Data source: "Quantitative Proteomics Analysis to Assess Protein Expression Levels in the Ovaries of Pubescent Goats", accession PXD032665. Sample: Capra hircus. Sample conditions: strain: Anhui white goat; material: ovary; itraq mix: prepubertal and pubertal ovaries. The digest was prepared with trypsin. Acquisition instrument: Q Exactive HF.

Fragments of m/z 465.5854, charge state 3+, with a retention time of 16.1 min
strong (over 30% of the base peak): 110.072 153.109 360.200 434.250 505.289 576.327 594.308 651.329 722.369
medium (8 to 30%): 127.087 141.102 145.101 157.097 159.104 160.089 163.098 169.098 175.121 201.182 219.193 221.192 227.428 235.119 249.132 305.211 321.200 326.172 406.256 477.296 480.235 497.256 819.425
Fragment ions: y1 +R (175.121); y3 +GQ (360.200); y4 +H (497.256); y4^2+ (249.132); y5 +P (594.308); y6 +G (651.329); y6^2+ (326.172); y7 +A (722.369); y8 +P (819.425); b1 +(itraq8)-E (434.250); b2 +A (505.289); b3 +A (576.327); y4-NH3 (480.235); a1 (406.256); a2 (477.296); AP-CO internal (141.102); AP internal (169.098); PH internal (235.119); immonium H (110.072); cleaved tag (305.211)
Ranking: {"(itraq8)-EAAPAGPHGQR": "very strong, 99%"}
Chemical formula: C52[13C]7H95N20[15N]O18 | Share of listed intensity explained: 77% | Residues whose order the peaks leave open: G9-Q10